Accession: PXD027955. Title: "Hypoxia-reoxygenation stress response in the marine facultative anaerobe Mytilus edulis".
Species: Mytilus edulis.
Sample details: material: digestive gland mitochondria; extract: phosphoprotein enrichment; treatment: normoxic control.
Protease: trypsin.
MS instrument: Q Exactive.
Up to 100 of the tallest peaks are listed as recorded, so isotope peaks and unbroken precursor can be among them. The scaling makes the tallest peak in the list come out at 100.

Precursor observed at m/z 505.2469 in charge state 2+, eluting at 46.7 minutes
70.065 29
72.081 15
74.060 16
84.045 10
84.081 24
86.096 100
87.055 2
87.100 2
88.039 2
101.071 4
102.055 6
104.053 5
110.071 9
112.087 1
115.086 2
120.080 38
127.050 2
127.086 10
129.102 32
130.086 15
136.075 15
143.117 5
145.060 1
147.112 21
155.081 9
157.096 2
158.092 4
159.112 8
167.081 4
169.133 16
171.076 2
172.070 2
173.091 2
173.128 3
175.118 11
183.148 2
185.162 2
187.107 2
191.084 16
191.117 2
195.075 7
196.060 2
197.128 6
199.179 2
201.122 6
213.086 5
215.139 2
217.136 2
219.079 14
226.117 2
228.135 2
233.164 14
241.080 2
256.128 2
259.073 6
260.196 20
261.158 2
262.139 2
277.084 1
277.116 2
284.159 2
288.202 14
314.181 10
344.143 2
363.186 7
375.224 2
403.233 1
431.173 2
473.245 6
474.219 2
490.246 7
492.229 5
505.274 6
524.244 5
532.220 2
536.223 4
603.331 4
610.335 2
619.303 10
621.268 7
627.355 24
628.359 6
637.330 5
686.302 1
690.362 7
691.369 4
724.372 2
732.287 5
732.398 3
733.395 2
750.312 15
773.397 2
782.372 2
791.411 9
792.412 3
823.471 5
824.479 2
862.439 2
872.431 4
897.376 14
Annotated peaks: 147.112: y1 +K, 260.196: y2 +L, 375.224: y3 +D, 490.246: y4 +D, 603.331: y5 +I, 690.362: y6 +S, 791.411: y7 +T, 862.439: y8 +A, 219.079: b2 +M(+15.99)A, 129.102: y1-H2O, 130.086: y1-NH3, 773.397: y7-H2O, 155.081: b2-CH4SO, 256.128: b3-CH4SO, 732.287: b7-H2O, 191.084: a2, 473.245: prec-CH4SO++, 344.143: IDD internal, 431.173: SIDD internal, 74.060: imm. T, 84.081: imm. K-NH3, 86.096: imm. L/I, 88.039: imm. D, 104.053: imm. M, 87.100: imm. L/I iso1, 691.369: y6 iso1, 792.412: y7 iso1
Candidate peptides:
- M(+15.99)ATSIDDLK [confident]
Formula: C41H72N10O17S
Monoisotopic mass: 1008.4798 Da
Bond coverage: 8 of 8
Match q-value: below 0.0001
From protein: AQP4 (MEDL_45480, A0A8S3TND3)
Neutral mass: 1008.479 Da
Order not fixed by the main ion series: none